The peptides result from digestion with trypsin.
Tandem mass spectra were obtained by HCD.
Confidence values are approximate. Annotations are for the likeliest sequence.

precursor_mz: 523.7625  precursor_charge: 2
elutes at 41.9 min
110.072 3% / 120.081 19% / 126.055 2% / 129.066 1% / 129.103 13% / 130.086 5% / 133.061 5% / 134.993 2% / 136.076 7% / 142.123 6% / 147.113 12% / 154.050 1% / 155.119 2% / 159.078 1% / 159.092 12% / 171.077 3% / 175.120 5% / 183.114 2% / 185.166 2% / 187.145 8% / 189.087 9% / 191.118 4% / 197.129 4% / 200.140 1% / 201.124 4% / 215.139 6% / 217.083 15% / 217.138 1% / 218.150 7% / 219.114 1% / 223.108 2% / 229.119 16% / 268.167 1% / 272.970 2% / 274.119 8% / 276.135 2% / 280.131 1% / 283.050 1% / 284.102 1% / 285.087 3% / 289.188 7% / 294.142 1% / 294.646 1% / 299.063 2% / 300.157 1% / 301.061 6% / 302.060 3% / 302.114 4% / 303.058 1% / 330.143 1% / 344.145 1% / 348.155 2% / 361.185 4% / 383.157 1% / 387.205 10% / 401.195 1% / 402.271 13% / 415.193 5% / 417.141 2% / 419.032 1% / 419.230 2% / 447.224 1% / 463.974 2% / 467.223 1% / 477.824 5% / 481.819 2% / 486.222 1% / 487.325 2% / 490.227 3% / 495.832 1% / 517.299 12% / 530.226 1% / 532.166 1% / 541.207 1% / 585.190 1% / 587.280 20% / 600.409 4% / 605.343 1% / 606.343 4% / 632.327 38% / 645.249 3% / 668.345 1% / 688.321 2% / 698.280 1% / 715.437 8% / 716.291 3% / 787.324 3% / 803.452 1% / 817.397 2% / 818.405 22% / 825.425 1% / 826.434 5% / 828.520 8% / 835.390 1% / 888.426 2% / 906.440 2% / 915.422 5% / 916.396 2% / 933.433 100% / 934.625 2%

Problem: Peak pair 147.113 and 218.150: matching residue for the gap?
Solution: The step is 71.037; alanine (A) has residue mass 71.037 and matches it.

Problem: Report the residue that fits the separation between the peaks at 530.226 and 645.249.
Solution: It works out to 115.023, which fits aspartate (D) (residue mass 115.027).

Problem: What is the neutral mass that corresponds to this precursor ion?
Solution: Result 1045.510 Da; calc: (m/z − 1.00728) × 2.

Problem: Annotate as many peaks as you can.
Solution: 147.11 y1 +K | 218.15 y2 +A | 289.19 y3 +A | 402.27 y4 +L | 517.30 y5 +D | 632.33 y6 +D | 818.41 y7 +W | 933.43 y8 +N(deam) | 467.22 y8++ | 229.12 b2 +IN(deam) | 530.23 b4 +WD | 645.25 b5 +D | 129.10 y1-H2O | 130.09 y1-NH3 | 200.14 y2-H2O | 401.20 y7-NH3++ | 915.42 y8-H2O | 201.12 a2 | 387.21 a3 | 274.12 int. N(deam)W-CO | 300.16 int. DLA | 302.11 int. N(deam)W | 344.15 int. DDL | 417.14 int. N(deam)WD | 532.17 int. N(deam)WDD | 159.09 immonium W

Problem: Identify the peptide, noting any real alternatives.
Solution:
#1 IN(deam)WDDLAAK (0.99)

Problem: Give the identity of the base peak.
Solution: The ion y8 accounts for m/z 933.433: the last 8 residues (NWDDLAAK), charge 1+.

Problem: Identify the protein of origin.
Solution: Ribosomal protein S6 kinase alpha-5 (RPS6KA5, O75582), residues 321 to 329.

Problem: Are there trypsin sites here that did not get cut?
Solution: The peptide contains none.

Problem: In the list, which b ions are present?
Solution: b2, b4 and b5.